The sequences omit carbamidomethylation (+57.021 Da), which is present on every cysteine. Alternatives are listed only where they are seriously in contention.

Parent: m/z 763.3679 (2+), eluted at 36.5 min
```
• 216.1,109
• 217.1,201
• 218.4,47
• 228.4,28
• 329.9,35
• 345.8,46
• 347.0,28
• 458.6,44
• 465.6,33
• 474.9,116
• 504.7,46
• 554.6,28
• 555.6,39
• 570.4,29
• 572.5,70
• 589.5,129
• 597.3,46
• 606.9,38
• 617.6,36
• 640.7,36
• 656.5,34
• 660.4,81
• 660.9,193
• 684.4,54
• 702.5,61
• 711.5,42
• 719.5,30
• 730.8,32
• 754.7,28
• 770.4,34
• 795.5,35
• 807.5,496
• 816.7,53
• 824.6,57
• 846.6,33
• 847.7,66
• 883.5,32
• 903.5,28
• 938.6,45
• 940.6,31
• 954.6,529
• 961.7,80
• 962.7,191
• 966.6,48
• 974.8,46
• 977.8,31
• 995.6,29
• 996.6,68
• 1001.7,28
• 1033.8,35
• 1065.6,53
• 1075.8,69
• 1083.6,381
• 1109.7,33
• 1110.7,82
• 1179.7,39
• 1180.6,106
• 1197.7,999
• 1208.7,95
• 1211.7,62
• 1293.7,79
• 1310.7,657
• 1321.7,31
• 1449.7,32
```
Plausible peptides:
1. SQINEFFADELGR - 99%
Mods: none
Elemental formula: C67H100N18O23
Monoisotopic mass: 1524.7209 Da
Precursor error: +0.2 ppm
Peak annotations:
b2	216.1
y5	589.5
y6	660.4
b6-NH3	702.5
b6	719.5
y7	807.5
y8	954.6
y9-H2O	1065.6
y9	1083.6
y10-H2O	1179.7
y10-NH3	1180.6
y10	1197.7
y11-NH3	1293.7
y11	1310.7

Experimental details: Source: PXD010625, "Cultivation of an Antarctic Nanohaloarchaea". Sample conditions: run type: fraction series; organism: Candidatus Nanohaloarchaeum antarcticus with Halorubrum lacusprofundi (enrichment co-culture); material: cells (whole cell protein extract); extract: SDS-PAGE gel slice, in-gel trypsin digest; fraction: gel slice 52-95 kDa. The sample was digested using trypsin. For these measurements the instrument was Orbitrap Fusion Lumos. Fragment m/z values are accurate only to about 0.5.